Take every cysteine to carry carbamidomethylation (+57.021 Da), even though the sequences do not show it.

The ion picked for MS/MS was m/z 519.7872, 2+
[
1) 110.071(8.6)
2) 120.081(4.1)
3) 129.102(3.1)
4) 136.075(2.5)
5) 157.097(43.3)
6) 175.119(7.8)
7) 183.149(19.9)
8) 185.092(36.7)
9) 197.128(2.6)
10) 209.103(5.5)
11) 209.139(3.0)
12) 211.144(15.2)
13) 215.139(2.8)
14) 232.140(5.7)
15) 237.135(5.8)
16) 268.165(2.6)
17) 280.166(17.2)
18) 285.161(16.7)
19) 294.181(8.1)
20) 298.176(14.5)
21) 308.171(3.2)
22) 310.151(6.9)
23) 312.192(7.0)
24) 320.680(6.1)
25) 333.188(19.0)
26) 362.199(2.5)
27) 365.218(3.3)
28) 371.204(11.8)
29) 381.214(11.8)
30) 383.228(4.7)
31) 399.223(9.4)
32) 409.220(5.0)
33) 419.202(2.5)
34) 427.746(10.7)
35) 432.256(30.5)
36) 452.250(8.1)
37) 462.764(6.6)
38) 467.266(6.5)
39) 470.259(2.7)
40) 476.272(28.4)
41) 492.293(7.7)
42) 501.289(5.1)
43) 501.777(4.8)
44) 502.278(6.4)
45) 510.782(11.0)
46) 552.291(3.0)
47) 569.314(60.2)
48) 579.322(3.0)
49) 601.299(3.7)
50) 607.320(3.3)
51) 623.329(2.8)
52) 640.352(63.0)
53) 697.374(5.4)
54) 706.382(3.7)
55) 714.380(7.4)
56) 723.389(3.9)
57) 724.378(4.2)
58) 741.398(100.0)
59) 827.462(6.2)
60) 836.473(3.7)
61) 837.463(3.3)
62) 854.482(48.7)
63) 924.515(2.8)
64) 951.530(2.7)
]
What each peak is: 110.071 H immonium, 157.097 a2, 175.119 y1, 183.149 internal PL-CO, 185.092 b2, 197.128 internal LT-H2O, 209.103 internal AH, 209.139 internal HV-CO, 211.144 internal PL, 215.139 internal LT, 232.140 y2, 237.135 internal HV, 280.166 b3-H2O, 285.161 y5²⁺, 294.181 internal PLT-H2O, 298.176 b3, 308.171 internal AHV, 310.151 internal TAH, 312.192 internal PLT, 320.680 y6²⁺, 333.188 y3, 362.199 y7-H2O²⁺, 371.204 y7²⁺, 381.214 b4-H2O, 383.228 internal PLTA, 399.223 b4, 409.220 internal TAHV, 427.746 y8²⁺, 432.256 y4, 452.250 b5-H2O, 467.266 y9-H2O²⁺, 470.259 b5, 476.272 y9²⁺, 510.782 parent-H2O²⁺, 552.291 y5-NH3, 569.314 y5, 579.322 a6, 607.320 b6, 623.329 y6-NH3, 640.352 y6, 706.382 b7, 723.389 y7-H2O, 724.378 y7-NH3, 741.398 y7, 836.473 y8-H2O, 837.463 y8-NH3, 854.482 y8, 951.530 y9
Candidate: SPLTAHVTGR, probability 99%
Mods: none; Calculated mass: 1037.5618 Da; Precursor error: -1.9 ppm; Matched intensity: 90%; Bonds covered: 9 of 9; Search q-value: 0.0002; From protein: Retinoid isomerohydrolase (RPE65, Q16518); Protein's organism: Homo sapiens; Measured neutral mass: 1037.560 Da; Order taken from the database: none

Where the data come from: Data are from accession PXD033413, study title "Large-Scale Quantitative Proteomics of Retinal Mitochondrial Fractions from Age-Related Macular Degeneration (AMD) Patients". Material from Homo sapiens was analysed. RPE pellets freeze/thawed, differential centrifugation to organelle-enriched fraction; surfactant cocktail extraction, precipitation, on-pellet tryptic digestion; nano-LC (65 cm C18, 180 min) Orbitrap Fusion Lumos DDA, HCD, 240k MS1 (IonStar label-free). Sample conditions: material: retinal pigment epithelium, organelle-enriched fraction; clinical group: early AMD (Minnesota Grading System stage 2). Proteins were subjected to digestion with trypsin. MS used: Orbitrap Fusion Lumos.